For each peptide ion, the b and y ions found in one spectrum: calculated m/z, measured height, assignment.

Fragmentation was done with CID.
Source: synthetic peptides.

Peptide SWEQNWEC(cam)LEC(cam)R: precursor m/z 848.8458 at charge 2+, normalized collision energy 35
274.1186=11 [b2+]
335.1496=28 [y2+]
403.1612=9 [b3+]
464.1922=40 [y3+]
526.7180=1 [y7++]
531.2198=8 [b4+]
577.2762=27 [y4+]
583.7395=1 [y8++]
645.2627=13 [b5+]
647.7688=5 [y9++]
712.2901=24 [y10++]
737.3069=79 [y5+]
805.3298=6 [y11++]
831.3420=59 [b6+]
866.3495=100 [y6+]
960.3846=15 [b7+]
1052.4288=47 [y7+]
1120.4153=7 [b8+]
1166.4717=46 [y8+]
1233.4994=12 [b9+]
1294.5303=25 [y9+]
1362.5419=15 [b10+]
1423.5729=14 [y10+]
1522.5726=5 [b11+]

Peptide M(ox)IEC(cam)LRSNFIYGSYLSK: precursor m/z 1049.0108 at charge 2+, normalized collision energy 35
347.2289=10 [y3+]
390.1693=7 [b3+]
465.7502=1 [y8++]
510.2922=15 [y4+]
539.2844=5 [y9++]
550.2000=2 [b4+]
584.2679=10 [b9++]
597.3243=10 [y5+]
639.8219=3 [y11++]
640.8099=15 [b10++]
654.3457=51 [y6+]
663.2841=5 [b5+]
722.3416=20 [b11++]
750.8524=8 [b12++]
774.4145=5 [y13++]
794.3683=9 [b13++]
817.4091=93 [y7+]
819.3851=14 [b6+]
854.4298=52 [y14++]
875.9000=7 [b14++]
906.4172=5 [b7+]
918.9511=30 [y15++]
930.4931=26 [y8+]
932.4420=8 [b15++]
975.4931=13 [y16++]
975.9581=22 [b16++]
1020.4601=33 [b8+]
1077.5615=14 [y9+]
1167.5286=25 [b9+]
1191.6045=8 [y10+]
1278.6365=22 [y11+]
1280.6125=100 [b10+]
1434.7375=13 [y12+]
1443.6759=67 [b11+]
1500.6974=17 [b12+]
1547.8217=6 [y13+]
1587.7294=24 [b13+]
1707.8523=6 [y14+]
1750.7927=26 [b14+]
1836.8949=4 [y15+]
1863.8768=37 [b15+]
1950.9088=7 [b16+]

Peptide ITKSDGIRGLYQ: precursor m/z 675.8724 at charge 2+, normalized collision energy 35
215.1390=2 [b2+]
301.6609=1 [b6++]
310.1397=16 [y2+]
343.2340=4 [b3+]
358.2029=1 [b7++]
423.2238=1 [y3+]
430.2660=5 [b4+]
436.2534=1 [b8++]
461.2431=1 [y8++]
464.7642=1 [b9++]
480.2453=3 [y4+]
504.7591=1 [y9++]
521.3062=2 [b10++]
545.2930=25 [b5+]
568.8066=100 [y10++]
602.8379=38 [b11++]
619.3304=47 [y11++]
636.3464=18 [y5+]
715.3985=6 [b7+]
749.4304=4 [y6+]
806.4519=51 [y7+]
871.4996=13 [b8+]
921.4789=25 [y8+]
928.5211=3 [b9+]
1008.5109=73 [y9+]
1041.6051=30 [b10+]
1136.6058=12 [y10+]
1204.6685=25 [b11+]
1237.6536=1 [y11+]

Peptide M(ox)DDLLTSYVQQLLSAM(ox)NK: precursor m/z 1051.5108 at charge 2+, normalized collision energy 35
378.0966=6 [b3+]
408.1911=18 [y3+]
479.2282=12 [y4+]
491.1806=2 [b4+]
566.2603=100 [y5+]
574.3106=7 [y10++]
604.2647=10 [b5+]
679.3444=44 [y6+]
699.3583=15 [y12++]
705.3124=17 [b6+]
749.8821=12 [y13++]
792.3444=37 [b7+]
792.4284=37 [y7+]
806.4242=19 [y14++]
862.9662=16 [y15++]
920.4797=83 [y16++]
920.4870=83 [y8+]
955.4077=15 [b8+]
1147.6140=27 [y10+]
1182.5347=22 [b10+]
1310.5933=58 [b11+]
1310.6772=58 [y11+]
1397.7094=50 [y12+]
1423.6774=30 [b12+]
1498.7570=81 [y13+]
1536.7615=85 [b13+]
1611.8411=24 [y14+]
1623.7935=4 [b14+]
1694.8306=8 [b15+]
1841.8660=3 [b16+]

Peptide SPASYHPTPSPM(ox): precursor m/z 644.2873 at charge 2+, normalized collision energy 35
185.0921=2 [b2+]
256.1292=7 [b3+]
263.1060=100 [y2+]
322.1454=1 [b6++]
343.1612=4 [b4+]
350.1380=4 [y3+]
421.1956=1 [b8++]
447.1908=43 [y4+]
469.7220=1 [b9++]
473.2104=1 [y8++]
506.2245=4 [b5+]
516.7264=1 [y9++]
548.2385=6 [y5+]
561.7643=14 [b11++]
600.7713=13 [y11++]
740.3362=2 [b7+]
782.3502=13 [y7+]
841.3839=70 [b8+]
938.4366=3 [b9+]
945.4135=12 [y8+]
1025.4686=91 [b10+]
1032.4456=17 [y9+]
1103.4827=8 [y10+]
1122.5215=1 [b11+]

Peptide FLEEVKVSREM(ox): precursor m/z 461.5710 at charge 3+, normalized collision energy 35
166.0532=1 [y1+]
226.1021=1 [y3++]
261.1598=9 [b2+]
269.6181=1 [y4++]
295.0958=1 [y2+]
319.1523=1 [y5++]
373.7078=1 [b6++]
383.1998=1 [y6++]
390.2024=1 [b3+]
423.2420=1 [b7++]
432.7340=12 [y7++]
451.1969=1 [y3+]
497.2553=3 [y8++]
519.2449=2 [b4+]
538.2290=3 [y4+]
544.8086=1 [b9++]
561.7766=100 [y9++]
609.3299=1 [b10++]
618.3134=14 [b5+]
618.3187=14 [y10++]
637.2974=2 [y5+]
746.4083=1 [b6+]
765.3923=1 [y6+]
845.4767=1 [b7+]
864.4608=1 [y7+]
993.5034=1 [y8+]
1088.6099=1 [b9+]

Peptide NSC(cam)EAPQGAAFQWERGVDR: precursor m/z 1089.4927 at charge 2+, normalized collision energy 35
362.1129=5 [b3+]
389.2143=3 [y3+]
446.2358=31 [y4+]
491.1555=7 [b4+]
562.1926=7 [b5+]
596.7965=1 [y9++]
602.3369=17 [y5+]
632.3151=2 [y10++]
659.2454=1 [b6+]
667.8336=8 [y11++]
696.3444=23 [y12++]
731.3795=4 [y6+]
760.3737=8 [y13++]
787.3040=5 [b7+]
808.9000=100 [y14++]
866.8785=1 [b15++]
895.3892=2 [b16++]
908.9399=21 [y16++]
915.3625=7 [b9+]
917.4588=7 [y7+]
944.9234=6 [b17++]
986.3996=10 [b10+]
1002.4369=6 [b18++]
1045.5173=9 [y8+]
1133.4680=13 [b11+]
1192.5858=2 [y9+]
1261.5266=4 [b12+]
1263.6229=3 [y10+]
1334.6600=3 [y11+]
1391.6815=4 [y12+]
1447.6060=4 [b13+]
1519.7400=1 [y13+]
1576.6486=9 [b14+]
1616.7928=2 [y14+]
1687.8300=1 [y15+]
1732.7496=11 [b15+]
1789.7711=2 [b16+]
1816.8726=1 [y16+]
1888.8395=5 [b17+]

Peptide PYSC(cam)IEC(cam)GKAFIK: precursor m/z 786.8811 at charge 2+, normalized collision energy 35
260.1969=9 [y2+]
261.1234=17 [b2+]
332.2130=4 [y6++]
348.1554=13 [b3+]
407.2653=19 [y3+]
412.2284=4 [y7++]
476.7497=6 [y8++]
478.3024=42 [y4+]
508.1860=19 [b4+]
533.2917=8 [y9++]
548.2335=8 [b9++]
583.7521=21 [b10++]
606.3973=18 [y5+]
613.3070=23 [y10++]
621.2701=24 [b5+]
656.8231=91 [y11++]
657.2863=100 [b11++]
663.4188=28 [y6+]
713.8283=22 [b12++]
738.3547=66 [y12++]
750.3127=63 [b6+]
823.4495=49 [y7+]
910.3433=29 [b7+]
952.4921=78 [y8+]
967.3648=8 [b8+]
1065.5762=32 [y9+]
1095.4598=31 [b9+]
1166.4969=27 [b10+]
1225.6068=21 [y10+]
1312.6388=48 [y11+]
1313.5653=51 [b11+]
1426.6494=31 [b12+]
1475.7021=6 [y12+]

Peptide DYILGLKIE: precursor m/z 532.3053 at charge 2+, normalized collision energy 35
261.1445=20 [y2+]
279.0975=38 [b2+]
280.1761=3 [y5++]
336.7182=1 [y6++]
389.2395=41 [y3+]
392.1816=67 [b3+]
393.2602=16 [y7++]
402.2367=2 [b7++]
458.7787=5 [b8++]
474.7919=4 [y8++]
502.3235=14 [y4+]
505.2657=55 [b4+]
559.3450=100 [y5+]
562.2871=12 [b5+]
672.4291=84 [y6+]
675.3712=51 [b6+]
785.5131=26 [y7+]
803.4662=25 [b7+]
916.5502=42 [b8+]